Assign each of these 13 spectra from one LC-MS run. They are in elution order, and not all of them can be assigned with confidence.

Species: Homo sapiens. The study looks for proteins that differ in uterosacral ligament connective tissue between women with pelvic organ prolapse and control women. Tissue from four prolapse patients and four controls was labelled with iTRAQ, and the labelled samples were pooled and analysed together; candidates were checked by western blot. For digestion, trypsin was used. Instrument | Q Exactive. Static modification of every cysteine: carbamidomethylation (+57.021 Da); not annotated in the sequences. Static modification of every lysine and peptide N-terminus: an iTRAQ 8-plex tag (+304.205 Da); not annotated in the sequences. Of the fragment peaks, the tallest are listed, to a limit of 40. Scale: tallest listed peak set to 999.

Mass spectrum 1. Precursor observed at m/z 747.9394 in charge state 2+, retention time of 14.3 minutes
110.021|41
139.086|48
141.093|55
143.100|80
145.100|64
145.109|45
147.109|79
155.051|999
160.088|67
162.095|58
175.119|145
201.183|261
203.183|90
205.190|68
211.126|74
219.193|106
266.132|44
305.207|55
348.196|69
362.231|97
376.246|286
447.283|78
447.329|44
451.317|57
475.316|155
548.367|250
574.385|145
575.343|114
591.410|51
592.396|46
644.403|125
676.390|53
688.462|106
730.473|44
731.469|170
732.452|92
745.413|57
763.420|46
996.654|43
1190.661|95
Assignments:
376.25,b1
447.28,b2
451.32,y1
548.37,y2
575.34,b3
676.39,b4
732.45,y4
745.41,b5-H2O
763.42,b5
Possible identities:
  AAQTSPSPK | 99%
Chemical formula: C51[13C]14H111N17[15N]2O20 | Theoretical neutral mass: 1493.8663 Da | Bonds covered: 7 of 8 | Organism: Homo sapiens

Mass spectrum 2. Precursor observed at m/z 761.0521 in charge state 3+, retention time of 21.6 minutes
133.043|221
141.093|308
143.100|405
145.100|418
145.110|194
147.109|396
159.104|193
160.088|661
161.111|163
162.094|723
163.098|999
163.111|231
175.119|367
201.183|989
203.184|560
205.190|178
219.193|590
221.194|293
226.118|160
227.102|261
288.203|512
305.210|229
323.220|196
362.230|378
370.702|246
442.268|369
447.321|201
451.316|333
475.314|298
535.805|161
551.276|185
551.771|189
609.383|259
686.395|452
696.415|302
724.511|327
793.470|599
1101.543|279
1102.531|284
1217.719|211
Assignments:
133.04,immonium C(cam)
305.21,intact tag
370.70,b4-H2O^2
442.27,b1
451.32,y1
551.28,b7^2
609.38,y3
696.42,y4
793.47,y5
1101.54,b7
Possible identities:
  HSQTIDDPQCPSGTK picked at isotope +2 | 60%
  HSQTIDDPQ(+0.98)CPSGTK picked at isotope +1 | 15%
  HSQ(+0.98)TIDDPQCPSGTK picked at isotope +1 | 5%
  another sequence or form | 20%
Organism: Homo sapiens

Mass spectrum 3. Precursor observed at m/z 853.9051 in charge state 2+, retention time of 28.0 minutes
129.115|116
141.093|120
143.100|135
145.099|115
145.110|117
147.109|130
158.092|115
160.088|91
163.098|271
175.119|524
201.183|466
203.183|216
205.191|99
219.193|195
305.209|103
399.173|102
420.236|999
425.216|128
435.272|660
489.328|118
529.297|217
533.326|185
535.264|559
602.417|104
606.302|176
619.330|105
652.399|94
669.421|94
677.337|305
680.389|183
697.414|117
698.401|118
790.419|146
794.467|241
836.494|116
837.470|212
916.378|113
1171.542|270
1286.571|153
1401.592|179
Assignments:
129.12,immonium R
158.09,y1-NH3
175.12,y1
305.21,intact tag
420.24,b1
425.22,y3
535.26,b2
606.30,b3
677.34,b4
790.42,b5
916.38,y7
1171.54,y10
1286.57,y11
Possible identities:
  DDAAICTTEYSR picked at isotope +1 | 99%
Chemical formula: C63[13C]7H112N19[15N]O27S | Theoretical neutral mass: 1704.7932 Da | Bonds covered: 7 of 11 | Organism: Homo sapiens

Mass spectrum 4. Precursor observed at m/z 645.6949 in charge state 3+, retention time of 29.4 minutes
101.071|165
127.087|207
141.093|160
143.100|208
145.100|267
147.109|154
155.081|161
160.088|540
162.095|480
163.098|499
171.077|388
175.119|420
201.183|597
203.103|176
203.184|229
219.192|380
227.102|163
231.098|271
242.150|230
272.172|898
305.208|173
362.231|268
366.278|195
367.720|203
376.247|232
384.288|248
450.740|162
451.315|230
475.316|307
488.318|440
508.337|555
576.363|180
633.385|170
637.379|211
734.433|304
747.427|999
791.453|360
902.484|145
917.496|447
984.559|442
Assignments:
101.07,immonium Q
362.23,b1
367.72,y4^2
451.32,y1
475.32,b2
508.34,y2
576.36,b3
633.39,b4
637.38,y3
734.43,y4
747.43,b5
791.45,y5
902.48,y6-NH3
917.50,b7
Possible identities:
  GLTGNP(+15.99)GVQGPEGK | 75%
  another sequence or form | 25%

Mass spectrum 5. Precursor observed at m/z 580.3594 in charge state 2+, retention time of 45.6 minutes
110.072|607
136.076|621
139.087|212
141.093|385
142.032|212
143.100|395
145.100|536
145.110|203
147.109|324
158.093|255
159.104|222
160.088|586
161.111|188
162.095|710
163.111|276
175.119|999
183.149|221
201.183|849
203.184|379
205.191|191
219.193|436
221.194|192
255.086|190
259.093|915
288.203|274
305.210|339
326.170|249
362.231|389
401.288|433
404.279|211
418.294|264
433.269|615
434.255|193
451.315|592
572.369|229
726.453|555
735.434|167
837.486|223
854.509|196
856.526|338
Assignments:
158.09,y1-NH3
175.12,y1
288.20,y2
326.17,internal-PLD
401.29,y3
433.27,b1
726.45,y6
Possible identities:
  QPLDLIR picked at isotope +1 | 50%
  QPIDLIR picked at isotope +1 | 50%

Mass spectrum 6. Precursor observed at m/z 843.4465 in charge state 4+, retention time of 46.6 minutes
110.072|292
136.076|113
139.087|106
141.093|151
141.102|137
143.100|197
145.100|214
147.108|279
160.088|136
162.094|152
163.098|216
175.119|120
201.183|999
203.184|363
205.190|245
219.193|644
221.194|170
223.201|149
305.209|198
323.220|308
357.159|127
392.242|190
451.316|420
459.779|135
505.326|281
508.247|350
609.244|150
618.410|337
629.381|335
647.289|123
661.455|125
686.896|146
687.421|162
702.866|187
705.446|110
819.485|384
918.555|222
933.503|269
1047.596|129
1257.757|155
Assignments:
110.07,immonium H
305.21,intact tag
357.16,internal-PMQ
392.24,b1
451.32,y1
505.33,b2
609.24,internal-PMQHN(+0.98)
618.41,b3
629.38,y8^2
661.46,y3
686.90,y9^2
705.45,b4
819.49,b5
918.56,b6
933.50,y13^2
1047.60,b7
1257.76,y8
Possible identities:
  SLLSNVEGDNAVPMQHN(+0.98)NRPTQPLK picked at isotope +2 | 85%
  another sequence or form | 15%
Chemical formula: C130[13C]14H238N42[15N]2O46S | Theoretical neutral mass: 3367.7768 Da | Bonds covered: 12 of 24 | Organism: Homo sapiens

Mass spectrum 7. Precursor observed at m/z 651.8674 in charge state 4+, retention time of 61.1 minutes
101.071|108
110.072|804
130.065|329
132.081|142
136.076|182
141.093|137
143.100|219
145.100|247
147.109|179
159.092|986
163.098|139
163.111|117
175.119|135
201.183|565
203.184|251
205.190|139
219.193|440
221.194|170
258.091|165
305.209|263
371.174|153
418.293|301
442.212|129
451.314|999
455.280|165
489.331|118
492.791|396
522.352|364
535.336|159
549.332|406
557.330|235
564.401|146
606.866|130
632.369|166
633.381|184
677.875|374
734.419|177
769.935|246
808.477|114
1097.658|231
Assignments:
101.07,immonium Q
110.07,immonium H
159.09,immonium W
258.09,internal-PC
305.21,intact tag
371.17,internal-LPC
418.29,b1
442.21,internal-PCLA
451.31,y1
455.28,b6-H2O^2
489.33,b2
492.79,b7^2
522.35,y2
549.33,b8^2
633.38,y3-NH3
677.88,b10^2
734.42,b11^2
769.94,b12^2
808.48,y5
1097.66,b8
Possible identities:
  LAVTTHGLPCLAWASAQAK picked at isotope +1 | 99%
Chemical formula: C103[13C]14H191N31[15N]2O31S | Theoretical neutral mass: 2602.4515 Da | Bonds covered: 10 of 18 | Organism: Homo sapiens

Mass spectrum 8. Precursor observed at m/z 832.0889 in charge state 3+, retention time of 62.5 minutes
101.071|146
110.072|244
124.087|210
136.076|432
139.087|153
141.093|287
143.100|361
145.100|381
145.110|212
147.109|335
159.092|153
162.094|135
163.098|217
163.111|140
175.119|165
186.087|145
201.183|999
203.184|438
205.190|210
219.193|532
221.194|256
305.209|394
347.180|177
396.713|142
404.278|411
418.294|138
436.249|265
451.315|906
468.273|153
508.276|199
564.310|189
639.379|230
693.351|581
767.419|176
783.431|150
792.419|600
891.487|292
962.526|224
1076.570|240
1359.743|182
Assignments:
101.07,immonium Q
136.08,immonium Y
305.21,intact tag
436.25,b1
451.32,y1
564.31,b2
639.38,y3
693.35,b3
783.43,y5
792.42,b4
891.49,b5
962.53,b6
1076.57,b7
Possible identities:
  MQEVVANLQYDDGSGMK picked at isotope +1 | 98%
Chemical formula: C92[13C]14H173N27[15N]2O35S2 | Theoretical neutral mass: 2492.2501 Da | Bonds covered: 10 of 16 | Organism: Homo sapiens

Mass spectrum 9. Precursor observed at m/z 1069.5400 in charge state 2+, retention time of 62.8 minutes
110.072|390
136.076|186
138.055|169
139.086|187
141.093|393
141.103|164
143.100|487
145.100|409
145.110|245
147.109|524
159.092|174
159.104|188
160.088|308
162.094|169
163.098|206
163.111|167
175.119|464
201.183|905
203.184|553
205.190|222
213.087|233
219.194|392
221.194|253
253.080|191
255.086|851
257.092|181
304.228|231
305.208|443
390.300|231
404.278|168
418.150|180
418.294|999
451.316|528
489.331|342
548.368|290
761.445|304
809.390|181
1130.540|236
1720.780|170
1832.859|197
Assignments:
159.09,immonium W
175.12,y1
305.21,intact tag
390.30,a1
418.29,b1
489.33,b2
809.39,b4
1130.54,y10
Possible identities:
  LACCVVGVCGPGLWER picked at isotope +1 | 75%
  another sequence or form | 25%

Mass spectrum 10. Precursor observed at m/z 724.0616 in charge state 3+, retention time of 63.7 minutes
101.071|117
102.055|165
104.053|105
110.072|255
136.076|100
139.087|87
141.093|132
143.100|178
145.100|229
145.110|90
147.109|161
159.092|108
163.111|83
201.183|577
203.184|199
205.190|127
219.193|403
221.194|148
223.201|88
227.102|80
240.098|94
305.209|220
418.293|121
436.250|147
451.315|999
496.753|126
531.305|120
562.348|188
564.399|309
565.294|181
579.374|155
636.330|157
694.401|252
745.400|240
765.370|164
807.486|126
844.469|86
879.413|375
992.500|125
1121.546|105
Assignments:
101.07,immonium Q
102.06,immonium E
104.05,immonium M
305.21,intact tag
436.25,b1
451.32,y1
562.35,y2-NH3
565.29,b2
579.37,y2
636.33,b3
694.40,y3
765.37,b4
807.49,y4
879.41,b5
992.50,b6
1121.55,b7
Possible identities:
  MEAENLEQLIDQK picked at isotope +1 | 99%
Chemical formula: C79[13C]14H157N23[15N]2O31S | Theoretical neutral mass: 2168.1608 Da | Bonds covered: 11 of 12 | Organism: Homo sapiens

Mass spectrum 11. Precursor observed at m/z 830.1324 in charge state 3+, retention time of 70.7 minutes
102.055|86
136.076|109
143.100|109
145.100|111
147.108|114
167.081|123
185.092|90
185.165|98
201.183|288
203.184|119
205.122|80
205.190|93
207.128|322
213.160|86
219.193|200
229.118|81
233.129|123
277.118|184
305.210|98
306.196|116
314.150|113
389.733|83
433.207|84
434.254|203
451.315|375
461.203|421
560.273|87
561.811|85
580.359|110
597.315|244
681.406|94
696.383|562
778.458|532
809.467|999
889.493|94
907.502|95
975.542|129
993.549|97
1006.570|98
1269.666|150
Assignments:
102.06,immonium E
136.08,immonium Y
167.08,internal-PS-H2O
185.09,internal-PS
185.17,internal-VL-CO
213.16,internal-VL
229.12,internal-EV
277.12,internal-FE
305.21,intact tag
389.73,y4^2
434.25,b1
451.32,y1
461.20,internal-PSFE
560.27,internal-PSFEV
580.36,y2
597.32,b2
681.41,y3
696.38,b3
778.46,y4
809.47,b4
889.49,y5-H2O
907.50,y5
975.54,b6-H2O
993.55,b6
1006.57,y6
1269.67,b8
Possible identities:
  EYVLPSFEVIVEPTEK picked at isotope +1 | 99%
Chemical formula: C102[13C]14H183N23[15N]2O34 | Theoretical neutral mass: 2486.3770 Da | Bonds covered: 12 of 15 | Organism: Homo sapiens

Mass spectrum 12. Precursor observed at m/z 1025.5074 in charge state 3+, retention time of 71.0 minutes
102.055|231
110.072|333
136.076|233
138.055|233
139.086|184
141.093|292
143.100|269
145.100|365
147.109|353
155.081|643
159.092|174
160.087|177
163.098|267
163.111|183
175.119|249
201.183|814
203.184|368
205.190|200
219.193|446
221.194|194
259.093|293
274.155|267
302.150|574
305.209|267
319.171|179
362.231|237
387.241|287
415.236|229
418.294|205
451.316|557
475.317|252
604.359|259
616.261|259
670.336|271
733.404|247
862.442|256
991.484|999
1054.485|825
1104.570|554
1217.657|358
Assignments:
102.06,immonium E
110.07,immonium H
155.08,internal-PG
160.09,y3^2
175.12,y1
259.09,internal-EE
302.15,internal-PGF
305.21,intact tag
319.17,y3
362.23,b1
415.24,internal-LPGF
475.32,b2
604.36,b3
616.26,y5
733.40,b4
862.44,b5
991.48,b6
1054.49,y9
1104.57,b7
1217.66,b8
Possible identities:
  GIEEEEILPGFILCDPNNLCHSGR picked at isotope +1 | 99%
Chemical formula: C125[13C]7H209N36[15N]O43S2 | Theoretical neutral mass: 3072.4952 Da | Bonds covered: 12 of 23 | Organism: Homo sapiens

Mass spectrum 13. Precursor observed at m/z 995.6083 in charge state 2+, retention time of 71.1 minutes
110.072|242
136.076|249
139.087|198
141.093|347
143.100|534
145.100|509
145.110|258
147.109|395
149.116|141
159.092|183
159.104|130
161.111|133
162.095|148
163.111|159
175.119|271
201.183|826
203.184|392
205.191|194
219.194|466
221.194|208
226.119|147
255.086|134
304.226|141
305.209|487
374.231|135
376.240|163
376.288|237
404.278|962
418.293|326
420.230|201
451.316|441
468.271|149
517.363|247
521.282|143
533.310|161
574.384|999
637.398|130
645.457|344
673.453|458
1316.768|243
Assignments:
159.09,immonium W
305.21,intact tag
376.29,a1
404.28,b1
451.32,y1
517.36,b2
533.31,internal-PPPQI
574.38,b3
637.40,y2
645.46,a4
673.45,b4
1316.77,y8
Possible identities:
  VLGVPPPQIFWK picked at isotope +1 | 99%
Chemical formula: C84[13C]14H153N21[15N]2O20 | Theoretical neutral mass: 1988.2073 Da | Bonds covered: 6 of 11 | Organism: Homo sapiens